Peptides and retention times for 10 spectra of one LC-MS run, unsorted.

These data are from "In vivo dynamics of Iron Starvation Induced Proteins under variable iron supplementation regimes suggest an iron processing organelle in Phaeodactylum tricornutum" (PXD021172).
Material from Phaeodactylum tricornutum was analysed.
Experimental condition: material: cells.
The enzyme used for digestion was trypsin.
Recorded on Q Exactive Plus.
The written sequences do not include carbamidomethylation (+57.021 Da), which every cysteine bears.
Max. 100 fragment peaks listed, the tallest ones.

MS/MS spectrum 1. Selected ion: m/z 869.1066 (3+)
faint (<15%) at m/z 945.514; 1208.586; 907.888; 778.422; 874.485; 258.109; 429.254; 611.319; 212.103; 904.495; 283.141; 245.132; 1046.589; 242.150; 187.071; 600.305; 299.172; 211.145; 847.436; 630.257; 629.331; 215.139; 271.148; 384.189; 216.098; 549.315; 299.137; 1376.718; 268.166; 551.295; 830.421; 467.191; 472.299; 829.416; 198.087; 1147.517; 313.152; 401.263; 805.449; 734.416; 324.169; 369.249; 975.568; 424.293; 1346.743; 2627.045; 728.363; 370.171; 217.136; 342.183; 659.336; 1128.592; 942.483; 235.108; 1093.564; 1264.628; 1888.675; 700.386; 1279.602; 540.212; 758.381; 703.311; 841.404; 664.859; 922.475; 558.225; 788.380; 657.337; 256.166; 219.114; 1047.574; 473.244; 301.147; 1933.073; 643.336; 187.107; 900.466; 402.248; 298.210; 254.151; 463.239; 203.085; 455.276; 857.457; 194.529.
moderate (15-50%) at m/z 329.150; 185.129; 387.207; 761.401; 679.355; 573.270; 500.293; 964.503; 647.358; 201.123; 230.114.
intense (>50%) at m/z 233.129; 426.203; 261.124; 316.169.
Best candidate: LAMLAFGGIATQTALGEATQSFPYF
Chance of being right: 0.99
Annotated peaks:
* 185.129 = b2
* 242.150 = int(GIA)
* 258.109 = int(GEA)
* 299.172 = int(GGIA)
* 316.169 = b3
* 329.150 = y2
* 387.207 = int(AMLA)
* 426.203 = y3
* 429.254 = b4
* 463.239 = int(MLAF)
* 472.299 = a5
* 500.293 = b5
* 573.270 = y4
* 647.358 = b6
* 761.401 = b8
* 874.485 = b9
* 945.514 = b10
RT (min): 106.5

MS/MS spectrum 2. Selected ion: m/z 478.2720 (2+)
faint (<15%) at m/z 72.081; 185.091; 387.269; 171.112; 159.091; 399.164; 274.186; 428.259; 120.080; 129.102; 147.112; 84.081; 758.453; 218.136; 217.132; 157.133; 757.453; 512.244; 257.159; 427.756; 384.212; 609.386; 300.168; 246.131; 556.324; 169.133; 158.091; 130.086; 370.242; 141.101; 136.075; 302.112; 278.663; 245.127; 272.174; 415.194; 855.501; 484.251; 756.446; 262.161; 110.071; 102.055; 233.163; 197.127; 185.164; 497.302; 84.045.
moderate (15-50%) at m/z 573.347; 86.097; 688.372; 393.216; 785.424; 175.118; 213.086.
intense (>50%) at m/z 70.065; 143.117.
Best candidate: GLPDWLVR
Chance of being right: 0.99
Annotated peaks:
* 70.065 = imm(P)
* 72.081 = imm(V)
* 86.097 = imm(L/I)
* 143.117 = a2
* 158.091 = y1-NH3
* 159.091 = imm(W)
* 171.112 = b2
* 175.118 = y1
* 185.091 = int(PD-CO)
* 213.086 = int(PD)
* 257.159 = y2-NH3
* 272.174 = int(WL-CO)
* 274.186 = y2
* 278.663 = y4-NH3++
* 300.168 = int(WL)
* 302.112 = int(DW)
* 370.242 = y3-NH3
* 384.212 = y6-H2O++
* 387.269 = y3
* 393.216 = y6++
* 399.164 = int(PDW)
* 415.194 = int(DWL)
* 512.244 = int(LPDW)
* 556.324 = y4-NH3
* 573.347 = y4
* 688.372 = y5
* 785.424 = y6
RT (min): 58.8

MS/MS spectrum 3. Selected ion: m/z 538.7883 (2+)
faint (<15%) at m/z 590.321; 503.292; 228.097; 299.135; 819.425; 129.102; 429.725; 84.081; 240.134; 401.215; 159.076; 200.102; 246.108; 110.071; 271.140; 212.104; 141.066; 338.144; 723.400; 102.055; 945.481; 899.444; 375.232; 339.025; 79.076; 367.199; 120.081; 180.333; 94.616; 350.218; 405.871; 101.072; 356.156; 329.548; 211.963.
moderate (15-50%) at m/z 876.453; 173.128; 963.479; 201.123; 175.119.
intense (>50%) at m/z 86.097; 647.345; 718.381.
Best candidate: LSGTAGSGATVR
Chance of being right: 0.99
Annotated peaks:
* 86.097 = imm(L/I)
* 141.066 = int(GT-H2O)
* 159.076 = int(GT)
* 173.128 = a2
* 175.119 = y1
* 201.123 = b2
* 228.097 = int(SGT-H2O)
* 240.134 = b3-H2O
* 246.108 = int(SGT)
* 375.232 = y3
* 401.215 = y9-H2O++
* 429.725 = y10-H2O++
* 503.292 = y5
* 590.321 = y6
* 647.345 = y7
* 718.381 = y8
* 819.425 = y9
* 876.453 = y10
* 945.481 = y11-H2O
* 963.479 = y11
RT (min): 12.9

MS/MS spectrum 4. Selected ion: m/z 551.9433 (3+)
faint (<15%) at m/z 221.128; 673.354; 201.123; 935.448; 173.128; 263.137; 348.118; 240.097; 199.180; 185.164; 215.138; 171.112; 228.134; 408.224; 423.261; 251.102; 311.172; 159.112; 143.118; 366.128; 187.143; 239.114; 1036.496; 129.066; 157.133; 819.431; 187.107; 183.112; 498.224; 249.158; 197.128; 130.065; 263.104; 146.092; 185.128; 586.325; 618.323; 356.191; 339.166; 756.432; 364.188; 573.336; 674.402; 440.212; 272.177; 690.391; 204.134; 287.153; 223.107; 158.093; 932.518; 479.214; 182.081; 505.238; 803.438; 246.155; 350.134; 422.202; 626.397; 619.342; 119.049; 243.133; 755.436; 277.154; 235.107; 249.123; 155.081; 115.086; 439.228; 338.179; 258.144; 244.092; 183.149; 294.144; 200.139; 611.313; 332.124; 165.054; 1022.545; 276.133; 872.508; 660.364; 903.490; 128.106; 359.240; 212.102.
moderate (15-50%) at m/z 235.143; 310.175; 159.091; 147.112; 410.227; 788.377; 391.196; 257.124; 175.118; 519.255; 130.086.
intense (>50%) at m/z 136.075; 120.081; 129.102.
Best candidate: YVQQVTFDSYLYK
Chance of being right: 0.99
Annotated peaks:
* 120.081 = imm(F)
* 129.102 = y1-H2O
* 130.086 = y1-NH3
* 136.075 = imm(Y)
* 147.112 = y1
* 235.143 = a2
* 263.137 = b2
* 310.175 = y2
* 332.124 = int(FDS-H2O)
* 348.118 = int(DSY-H2O)
* 350.134 = int(FDS)
* 356.191 = int(VQQ)
* 364.188 = int(SYL)
* 366.128 = int(DSY)
* 391.196 = b3
* 423.261 = y3
* 479.214 = int(DSYL)
* 519.255 = b4
* 586.325 = y4
* 618.323 = b5
* 673.354 = y5
* 788.377 = y6
* 935.448 = y7
* 1036.496 = y8
RT (min): 54.7

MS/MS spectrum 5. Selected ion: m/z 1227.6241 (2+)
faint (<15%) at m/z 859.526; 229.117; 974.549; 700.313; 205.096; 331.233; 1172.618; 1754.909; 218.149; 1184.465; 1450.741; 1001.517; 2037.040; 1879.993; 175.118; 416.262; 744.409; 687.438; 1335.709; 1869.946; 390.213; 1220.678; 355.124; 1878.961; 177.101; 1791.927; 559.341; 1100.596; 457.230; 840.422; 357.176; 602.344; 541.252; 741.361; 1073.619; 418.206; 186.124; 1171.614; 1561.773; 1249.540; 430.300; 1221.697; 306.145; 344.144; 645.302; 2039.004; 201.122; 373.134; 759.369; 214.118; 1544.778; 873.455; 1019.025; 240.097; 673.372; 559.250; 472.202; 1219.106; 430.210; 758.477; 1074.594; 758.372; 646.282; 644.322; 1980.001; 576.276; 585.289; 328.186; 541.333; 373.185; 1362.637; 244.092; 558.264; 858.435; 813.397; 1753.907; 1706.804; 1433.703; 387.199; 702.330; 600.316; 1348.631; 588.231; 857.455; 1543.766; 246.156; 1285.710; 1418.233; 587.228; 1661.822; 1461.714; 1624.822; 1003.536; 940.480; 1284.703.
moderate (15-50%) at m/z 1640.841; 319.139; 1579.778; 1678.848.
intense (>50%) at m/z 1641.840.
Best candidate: GFNVGTSLVEDDFVDTAKEVLAK
Chance of being right: 0.99
Annotated peaks:
* 177.101 = a2
* 186.124 = int(NV-CO)
* 201.122 = y2-NH3
* 205.096 = b2
* 214.118 = int(NV)
* 218.149 = y2
* 229.117 = int(VE)
* 319.139 = b3
* 331.233 = y3
* 344.144 = int(VED)
* 390.213 = a4
* 418.206 = b4
* 430.300 = y4
* 457.230 = int(LVED)
* 541.333 = y5-H2O
* 558.264 = b6-H2O
* 559.250 = b6-NH3
* 559.341 = y5
* 576.276 = b6
* 645.302 = b7-H2O
* 646.282 = b7-NH3
* 687.438 = y6
* 758.477 = y7
* 759.369 = b8-NH3
* 857.455 = b9-H2O
* 858.435 = b9-NH3
* 859.526 = y8
* 974.549 = y9
* 1019.025 = y19++
* 1073.619 = y10
* 1219.106 = precursor-NH3++
* 1220.678 = y11
* 1335.709 = y12
* 1433.703 = y13-NH3
* 1450.741 = y13
* 1561.773 = y14-H2O
* 1579.778 = y14
* 1661.822 = y15-NH3
* 1678.848 = y15
* 1791.927 = y16
* 1878.961 = y17
* 1980.001 = y18
* 2037.040 = y19
RT (min): 76.3

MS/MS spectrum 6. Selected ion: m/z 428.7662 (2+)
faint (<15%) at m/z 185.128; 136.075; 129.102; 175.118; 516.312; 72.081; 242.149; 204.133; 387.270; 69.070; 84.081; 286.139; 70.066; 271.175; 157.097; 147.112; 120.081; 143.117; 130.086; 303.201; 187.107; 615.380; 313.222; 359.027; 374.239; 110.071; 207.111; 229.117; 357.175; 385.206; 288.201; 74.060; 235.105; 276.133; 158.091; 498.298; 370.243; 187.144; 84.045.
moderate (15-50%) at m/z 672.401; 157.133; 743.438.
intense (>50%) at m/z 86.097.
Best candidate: IAGVEVLR
Chance of being right: 0.99
Annotated peaks:
* 72.081 = imm(V)
* 84.045 = imm(E-H2O)
* 86.097 = imm(L/I)
* 129.102 = int(GV-CO)
* 157.097 = int(GV)
* 157.133 = a2
* 158.091 = y1-NH3
* 175.118 = y1
* 185.128 = b2
* 229.117 = int(VE)
* 242.149 = b3
* 271.175 = y2-NH3
* 286.139 = int(GVE)
* 288.201 = y2
* 357.175 = int(AGVE)
* 370.243 = y3-NH3
* 385.206 = int(GVEV)
* 387.270 = y3
* 498.298 = y4-H2O
* 516.312 = y4
* 615.380 = y5
* 672.401 = y6
* 743.438 = y7
RT (min): 35.7

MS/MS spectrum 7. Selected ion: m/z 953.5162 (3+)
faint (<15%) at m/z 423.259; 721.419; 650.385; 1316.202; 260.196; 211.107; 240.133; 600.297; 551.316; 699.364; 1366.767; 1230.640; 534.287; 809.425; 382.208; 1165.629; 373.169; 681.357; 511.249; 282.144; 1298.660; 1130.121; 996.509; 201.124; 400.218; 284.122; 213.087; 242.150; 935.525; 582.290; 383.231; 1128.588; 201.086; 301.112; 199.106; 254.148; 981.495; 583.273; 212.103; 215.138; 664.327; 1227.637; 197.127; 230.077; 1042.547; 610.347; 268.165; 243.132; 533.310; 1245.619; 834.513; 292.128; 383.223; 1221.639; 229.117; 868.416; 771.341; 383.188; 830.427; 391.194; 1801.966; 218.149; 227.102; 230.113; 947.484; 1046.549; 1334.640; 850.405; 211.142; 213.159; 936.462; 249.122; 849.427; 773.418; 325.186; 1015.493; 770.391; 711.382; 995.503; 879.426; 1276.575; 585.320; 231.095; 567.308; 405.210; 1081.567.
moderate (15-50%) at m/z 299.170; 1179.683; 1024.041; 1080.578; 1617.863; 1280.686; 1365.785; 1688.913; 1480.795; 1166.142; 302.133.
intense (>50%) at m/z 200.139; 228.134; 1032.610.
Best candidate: NLATEAVLGSTIAHDSVFPTLAVQYLK
Chance of being right: 0.99
Annotated peaks:
* 197.127 = int(TI-H2O)
* 199.106 = int(PT)
* 200.139 = a2
* 201.086 = int(EA)
* 211.107 = b2-NH3
* 213.087 = int(TE-H2O)
* 213.159 = int(VL)
* 215.138 = int(TI)
* 228.134 = b2
* 231.095 = int(TE)
* 260.196 = y2
* 282.144 = b3-NH3
* 284.122 = int(ATE-H2O)
* 292.128 = int(QY)
* 299.170 = b3
* 302.133 = int(ATE)
* 373.169 = int(ATEA)
* 382.208 = b4-H2O
* 383.188 = b4-NH3
* 383.231 = int(PTLA)
* 391.194 = int(VQY)
* 400.218 = b4
* 405.210 = int(QYL)
* 423.259 = y3
* 511.249 = b5-H2O
* 533.310 = y4-H2O
* 534.287 = y4-NH3
* 551.316 = y4
* 582.290 = b6-H2O
* 583.273 = b6-NH3
* 600.297 = b6
* 650.385 = y5
* 681.357 = b7-H2O
* 699.364 = b7
* 721.419 = y6
* 809.425 = y14++
* 834.513 = y7
* 1024.041 = y19++
* 1032.610 = y9
* 1080.578 = y20++
* 1130.121 = y21++
* 1165.629 = y22++
* 1179.683 = y10
* 1221.639 = y23-NH3++
* 1280.686 = y24++
* 1316.202 = y25++
* 1365.785 = y12
* 1480.795 = y13
* 1617.863 = y14
* 1688.913 = y15
* 1801.966 = y16
RT (min): 78.3

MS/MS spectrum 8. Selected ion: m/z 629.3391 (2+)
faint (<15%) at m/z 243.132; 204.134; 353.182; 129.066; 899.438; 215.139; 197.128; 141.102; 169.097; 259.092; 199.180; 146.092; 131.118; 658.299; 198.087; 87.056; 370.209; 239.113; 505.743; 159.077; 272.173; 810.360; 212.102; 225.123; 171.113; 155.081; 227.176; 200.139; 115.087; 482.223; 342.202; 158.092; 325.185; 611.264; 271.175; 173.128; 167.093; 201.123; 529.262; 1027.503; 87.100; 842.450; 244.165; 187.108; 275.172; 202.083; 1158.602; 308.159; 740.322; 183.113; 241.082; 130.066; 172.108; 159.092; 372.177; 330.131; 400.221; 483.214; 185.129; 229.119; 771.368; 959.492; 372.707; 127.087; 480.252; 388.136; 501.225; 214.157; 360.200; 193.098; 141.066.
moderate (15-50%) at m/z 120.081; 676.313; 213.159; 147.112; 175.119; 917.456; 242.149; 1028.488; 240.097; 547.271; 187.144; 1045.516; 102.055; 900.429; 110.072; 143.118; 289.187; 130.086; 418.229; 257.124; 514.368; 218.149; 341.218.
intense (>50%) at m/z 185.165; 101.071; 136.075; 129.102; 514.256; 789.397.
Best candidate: VLQQLEEEAAK
Chance of being right: 0.99
Annotated peaks:
* 101.071 = imm(Q)
* 102.055 = imm(E)
* 129.102 = y1-H2O
* 130.086 = y1-NH3
* 147.112 = y1
* 185.165 = a2
* 200.139 = y2-H2O
* 201.123 = y2-NH3
* 213.159 = b2
* 218.149 = y2
* 271.175 = y3-H2O
* 289.187 = y3
* 330.131 = int(EEA)
* 341.218 = b3
* 370.209 = int(LQQ)
* 372.177 = int(LEE)
* 388.136 = int(EEE)
* 400.221 = y4-H2O
* 418.229 = y4
* 514.256 = y9-H2O++
* 529.262 = y5-H2O
* 547.271 = y5
* 658.299 = y6-H2O
* 676.313 = y6
* 789.397 = y7
* 899.438 = y8-H2O
* 900.429 = y8-NH3
* 917.456 = y8
* 1027.503 = y9-H2O
* 1028.488 = y9-NH3
* 1045.516 = y9
* 1158.602 = y10
RT (min): 33.2

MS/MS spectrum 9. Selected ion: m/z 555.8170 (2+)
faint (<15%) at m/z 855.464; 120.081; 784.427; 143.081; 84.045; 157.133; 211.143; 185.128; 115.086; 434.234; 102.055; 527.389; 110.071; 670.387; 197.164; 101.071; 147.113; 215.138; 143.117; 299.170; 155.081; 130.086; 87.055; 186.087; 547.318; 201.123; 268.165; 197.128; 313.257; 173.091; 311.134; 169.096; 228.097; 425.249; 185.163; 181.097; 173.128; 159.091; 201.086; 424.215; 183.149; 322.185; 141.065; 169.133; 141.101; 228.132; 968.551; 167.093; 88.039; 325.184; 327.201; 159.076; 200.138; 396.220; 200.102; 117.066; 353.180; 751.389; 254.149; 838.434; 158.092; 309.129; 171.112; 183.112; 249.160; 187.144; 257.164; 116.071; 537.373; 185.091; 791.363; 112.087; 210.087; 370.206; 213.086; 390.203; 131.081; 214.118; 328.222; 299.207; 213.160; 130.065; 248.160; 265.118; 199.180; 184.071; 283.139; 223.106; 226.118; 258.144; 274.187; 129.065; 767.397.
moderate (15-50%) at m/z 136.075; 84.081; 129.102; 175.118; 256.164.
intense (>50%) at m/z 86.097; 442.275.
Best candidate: AALANLDPAVR
Chance of being right: 0.99
Annotated peaks:
* 86.097 = imm(L/I)
* 87.055 = imm(N)
* 88.039 = imm(D)
* 112.087 = imm(R-NH3)
* 115.086 = a2
* 141.101 = int(PA-CO)
* 143.081 = b2
* 143.117 = int(AV-CO)
* 157.133 = int(AL-CO)
* 158.092 = y1-NH3
* 169.096 = int(PA)
* 171.112 = int(AV)
* 175.118 = y1
* 185.091 = int(DP-CO)
* 185.128 = int(AL)
* 186.087 = int(AN)
* 200.138 = int(NL-CO)
* 213.086 = int(DP)
* 228.132 = int(NL)
* 256.164 = b3
* 268.165 = int(PAV)
* 274.187 = y2
* 299.170 = int(LAN)
* 299.207 = a4
* 327.201 = b4
* 370.206 = int(ALAN)
* 424.215 = b5-NH3
* 425.249 = y4-NH3
* 442.275 = y4
* 670.387 = y6
* 767.397 = y7-NH3
* 784.427 = y7
* 838.434 = y8-NH3
* 855.464 = y8
* 968.551 = y9
RT (min): 38.8

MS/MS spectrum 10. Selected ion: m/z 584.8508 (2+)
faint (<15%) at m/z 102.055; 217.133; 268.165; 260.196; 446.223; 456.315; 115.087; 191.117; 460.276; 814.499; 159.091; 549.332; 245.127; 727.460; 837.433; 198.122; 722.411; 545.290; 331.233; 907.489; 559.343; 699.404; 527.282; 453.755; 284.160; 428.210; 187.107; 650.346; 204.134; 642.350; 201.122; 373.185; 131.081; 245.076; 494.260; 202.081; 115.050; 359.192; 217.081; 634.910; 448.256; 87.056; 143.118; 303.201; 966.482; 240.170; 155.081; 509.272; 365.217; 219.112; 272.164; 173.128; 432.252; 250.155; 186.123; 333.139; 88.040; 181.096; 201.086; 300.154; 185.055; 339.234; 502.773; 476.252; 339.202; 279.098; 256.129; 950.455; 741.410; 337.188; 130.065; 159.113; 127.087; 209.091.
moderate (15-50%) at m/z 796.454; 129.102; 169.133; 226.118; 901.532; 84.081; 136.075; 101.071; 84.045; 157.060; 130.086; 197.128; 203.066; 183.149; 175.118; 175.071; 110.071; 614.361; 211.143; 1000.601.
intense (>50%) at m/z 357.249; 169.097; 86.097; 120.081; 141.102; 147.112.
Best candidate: APVSSSALVPIK
Chance of being right: 0.99
Annotated peaks:
* 84.081 = imm(K-NH3)
* 86.097 = imm(L/I)
* 129.102 = y1-H2O
* 130.086 = y1-NH3
* 141.102 = a2
* 147.112 = y1
* 169.097 = b2
* 240.170 = a3
* 250.155 = b3-H2O
* 260.196 = y2
* 268.165 = b3
* 284.160 = int(PVS)
* 333.139 = int(SSSA)
* 337.188 = b4-H2O
* 357.249 = y3
* 359.192 = int(SSAL)
* 456.315 = y4
* 549.332 = y11++
* 814.499 = y8
* 901.532 = y9
* 1000.601 = y10
Further peaks fit a co-eluting peptide: FPQPGPIEGVK (2+), giving b2 245.127, y3 303.201, b3 373.185, y7 699.404, y8 796.454
RT (min): 38.9